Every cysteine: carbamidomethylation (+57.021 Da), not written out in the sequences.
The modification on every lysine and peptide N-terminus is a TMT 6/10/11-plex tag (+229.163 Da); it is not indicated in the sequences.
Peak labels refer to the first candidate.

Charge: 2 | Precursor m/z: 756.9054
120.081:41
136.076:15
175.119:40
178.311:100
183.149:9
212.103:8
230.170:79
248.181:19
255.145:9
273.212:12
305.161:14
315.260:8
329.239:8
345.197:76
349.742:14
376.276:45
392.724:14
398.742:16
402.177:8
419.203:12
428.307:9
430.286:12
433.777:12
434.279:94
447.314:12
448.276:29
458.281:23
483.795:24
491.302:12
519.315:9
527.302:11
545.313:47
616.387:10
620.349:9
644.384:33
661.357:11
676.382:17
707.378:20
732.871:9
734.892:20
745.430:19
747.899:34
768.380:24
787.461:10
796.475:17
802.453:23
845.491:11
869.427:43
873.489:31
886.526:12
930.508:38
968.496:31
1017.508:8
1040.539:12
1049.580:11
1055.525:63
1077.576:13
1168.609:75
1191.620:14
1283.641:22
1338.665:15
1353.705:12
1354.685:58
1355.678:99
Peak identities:
- immonium F, 120.081
- y1, 175.119
- whole tag, 230.170
- y2-NH3, 305.161
- b1, 345.197
- y3-NH3, 419.203
- a2, 430.286
- b2, 458.281
- b3-H2O, 527.302
- b3, 545.313
- a4, 616.387
- b4, 644.384
- b5, 745.430
- precursor-H2O(2+), 747.899
- y7, 768.380
- b6, 802.453
- a7, 845.491
- y8, 869.427
- b7, 873.489
- b8, 930.508
- y9, 968.496
- a9, 1049.580
- y10, 1055.525
- b9, 1077.576
- y11, 1168.609
- b10, 1191.620
Top hit: DLSVTGAGFNFR
Probability correct: 99%
Molecular formula: C65[13C]4H106N17[15N]O20; Theoretical neutral mass: 1511.7935 Da; Error: +1.8 ppm; Share of listed intensity explained: 50%; Backbone bonds with an ion: 11 of 11; Order taken from the database: none

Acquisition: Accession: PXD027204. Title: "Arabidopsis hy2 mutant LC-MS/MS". In terms of species, the sample is from Arabidopsis thaliana. The study asks how the phytochromobilin synthase gene HY2 takes part in the salt stress response of Arabidopsis. Seedlings of wild type (Col-4) and the hy2 mutant were treated with 200 mM NaCl or water (mock) for 5 h. Proteins were compared by TMT6-labelled quantitative proteomics with peptide pre-fractionation. Seedlings lysed in urea/SDS buffer, FASP digestion, TMT6 labelling, offline pre-fractionation on Ultimate 3000, nano-LC-MS/MS on Orbitrap Fusion Lumos with EASY-nLC; Proteome Discoverer 2.1 and Scaffold Q+. Sample conditions: strain: Col-4; material: seedlings; genotype: wild type; medium: half-strength Murashige and Skoog, 1% sucrose, agar; fraction: 5. Peptides were produced with trypsin as the protease. Tandem mass spectra were obtained on Orbitrap Fusion Lumos by means of HCD fragmentation.